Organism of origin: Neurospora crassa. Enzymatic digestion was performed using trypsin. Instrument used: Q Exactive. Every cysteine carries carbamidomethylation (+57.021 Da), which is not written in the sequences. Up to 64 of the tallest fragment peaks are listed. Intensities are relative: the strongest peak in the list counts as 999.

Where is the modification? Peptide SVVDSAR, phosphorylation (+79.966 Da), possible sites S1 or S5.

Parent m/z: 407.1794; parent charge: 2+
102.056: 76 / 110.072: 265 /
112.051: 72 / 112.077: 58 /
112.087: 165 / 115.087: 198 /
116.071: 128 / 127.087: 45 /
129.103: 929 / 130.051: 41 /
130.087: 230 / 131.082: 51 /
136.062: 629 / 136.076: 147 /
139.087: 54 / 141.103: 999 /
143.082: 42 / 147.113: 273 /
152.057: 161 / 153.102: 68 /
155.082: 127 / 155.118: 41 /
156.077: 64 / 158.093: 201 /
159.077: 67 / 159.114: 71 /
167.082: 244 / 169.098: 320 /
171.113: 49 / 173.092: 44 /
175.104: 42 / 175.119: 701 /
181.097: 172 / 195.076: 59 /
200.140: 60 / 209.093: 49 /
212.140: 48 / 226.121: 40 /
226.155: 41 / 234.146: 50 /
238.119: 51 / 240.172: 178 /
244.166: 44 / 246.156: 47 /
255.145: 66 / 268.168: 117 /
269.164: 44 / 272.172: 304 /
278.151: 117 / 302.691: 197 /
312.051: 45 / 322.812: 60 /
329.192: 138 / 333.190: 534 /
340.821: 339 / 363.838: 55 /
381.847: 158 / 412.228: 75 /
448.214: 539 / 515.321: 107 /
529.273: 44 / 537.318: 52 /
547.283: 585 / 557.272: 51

With the modification at S1, the peptide reads S[Phospho]VVDSAR. y(3)+ at 333.190, y(4)+ at 448.214 and y(5)+ at 547.283 will fit S1 but will not fit S5.

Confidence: almost certain, 99%
Fragment annotation: 112.087 [imm(R-NH3)] | 158.093 [y(1)-NH3+] | 169.098 [b(2)-H3PO4+] | 175.119 [y(1)+] | 246.156 [y(2)+] | 268.168 [b(3)-H3PO4+] | 333.190 [y(3)+] | 448.214 [y(4)+] | 529.273 [y(5)-H2O+] | 547.283 [y(5)+]